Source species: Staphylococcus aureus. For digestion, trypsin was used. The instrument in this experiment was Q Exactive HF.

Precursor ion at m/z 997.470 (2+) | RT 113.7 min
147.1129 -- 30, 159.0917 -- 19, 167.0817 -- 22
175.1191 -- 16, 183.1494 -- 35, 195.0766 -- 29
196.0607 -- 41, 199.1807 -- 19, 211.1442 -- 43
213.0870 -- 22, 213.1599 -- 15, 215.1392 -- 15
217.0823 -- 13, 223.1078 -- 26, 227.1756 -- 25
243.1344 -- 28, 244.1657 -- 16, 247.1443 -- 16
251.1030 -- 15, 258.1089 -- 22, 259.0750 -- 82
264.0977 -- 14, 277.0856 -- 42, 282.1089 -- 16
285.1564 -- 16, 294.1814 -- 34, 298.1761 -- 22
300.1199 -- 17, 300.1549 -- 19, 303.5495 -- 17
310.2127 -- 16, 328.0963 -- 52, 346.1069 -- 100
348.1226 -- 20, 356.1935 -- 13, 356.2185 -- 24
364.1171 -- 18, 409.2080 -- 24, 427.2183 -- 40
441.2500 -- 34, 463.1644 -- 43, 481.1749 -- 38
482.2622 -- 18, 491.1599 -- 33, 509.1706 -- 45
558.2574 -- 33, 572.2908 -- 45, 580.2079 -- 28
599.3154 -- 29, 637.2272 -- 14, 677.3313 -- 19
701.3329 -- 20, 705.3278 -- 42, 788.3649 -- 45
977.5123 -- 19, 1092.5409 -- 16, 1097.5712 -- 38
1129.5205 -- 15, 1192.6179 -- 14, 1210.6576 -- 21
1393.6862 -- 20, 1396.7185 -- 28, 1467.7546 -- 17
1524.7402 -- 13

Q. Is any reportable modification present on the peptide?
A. Yes, oxidation on M2.

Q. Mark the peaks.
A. 147.1129 is y1 +K | 294.1814 is y2 +F | 441.2500 is y3 +F | 572.2908 is y4 +M | 701.3329 is y5 +E | 788.3649 is y6 +S | 1097.5712 is y9 +VPL | 1210.6576 is y10 +I | 1396.7185 is y12 +GE | 1467.7546 is y13 +A | 277.0856 is b2 +EM(+15.99) | 364.1171 is b3 +S | 213.0870 is b2-CH4SO | 259.0750 is b2-H2O | 300.1199 is b3-CH4SO | 346.1069 is b3-H2O | 509.1706 is b4-H2O | 580.2079 is b5-H2O | 637.2272 is b6-H2O | 258.1089 is AGE internal | 298.1761 is PLS internal | 300.1549 is GEI internal | 310.2127 is IVP internal | 348.1226 is SEM internal | 427.2183 is PLSE internal | 558.2574 is PLSEM internal | 705.3278 is PLSEMF internal

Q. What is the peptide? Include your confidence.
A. EM(+15.99)SYAGEIVPLSEMFFK
Estimated confidence: 99%
Competing matches: nothing close

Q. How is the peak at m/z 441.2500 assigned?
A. The peak at m/z 441.2500 is y3: the last 3 residues (FFK), charge 1+.

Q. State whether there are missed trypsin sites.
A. No.

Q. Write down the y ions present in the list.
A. y1, y2, y3, y4, y5, y6, y9, y10, y12 and y13.

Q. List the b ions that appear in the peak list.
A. b2 and b3.